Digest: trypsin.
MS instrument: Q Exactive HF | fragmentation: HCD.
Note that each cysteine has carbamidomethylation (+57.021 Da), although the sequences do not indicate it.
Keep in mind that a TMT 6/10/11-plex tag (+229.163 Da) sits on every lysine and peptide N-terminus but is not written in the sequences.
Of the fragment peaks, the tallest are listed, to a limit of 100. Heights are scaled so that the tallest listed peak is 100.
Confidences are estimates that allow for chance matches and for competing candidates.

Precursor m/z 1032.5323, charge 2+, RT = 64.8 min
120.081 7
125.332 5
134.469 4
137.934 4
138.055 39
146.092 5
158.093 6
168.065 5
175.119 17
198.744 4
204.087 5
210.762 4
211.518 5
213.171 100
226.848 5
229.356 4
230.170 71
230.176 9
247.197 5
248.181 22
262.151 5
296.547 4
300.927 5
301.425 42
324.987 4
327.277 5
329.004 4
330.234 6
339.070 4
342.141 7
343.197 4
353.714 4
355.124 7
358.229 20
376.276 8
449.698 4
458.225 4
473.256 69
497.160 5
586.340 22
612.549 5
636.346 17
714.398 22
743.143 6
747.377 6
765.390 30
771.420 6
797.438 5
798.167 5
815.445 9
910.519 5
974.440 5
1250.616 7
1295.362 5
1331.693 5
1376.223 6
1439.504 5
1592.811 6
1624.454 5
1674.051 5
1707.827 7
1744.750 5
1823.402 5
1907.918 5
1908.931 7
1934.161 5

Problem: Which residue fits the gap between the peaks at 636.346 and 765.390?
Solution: A residue mass of 129.043, that of glutamate (E), matches the observed gap of 129.044.

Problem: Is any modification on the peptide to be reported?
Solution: No, nothing to report.

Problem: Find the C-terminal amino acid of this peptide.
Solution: R, that is, arginine.

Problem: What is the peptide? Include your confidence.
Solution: QDLQTLQQDEFLNSR
Confidence in the match: 99%
Competing matches: none

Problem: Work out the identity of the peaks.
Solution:
175.119 → y1
262.151 → y2
636.346 → y5
765.390 → y6
358.229 → b1
473.256 → b2
586.340 → b3
714.398 → b4
815.445 → b5
158.093 → y1-NH3
747.377 → y6-H2O
797.438 → b5-H2O
910.519 → b6-H2O
330.234 → a1
343.197 → int. LQT
458.225 → int. DLQT
120.081 → imm F
230.170 → tag ion

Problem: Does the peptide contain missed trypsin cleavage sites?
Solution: Count: 0.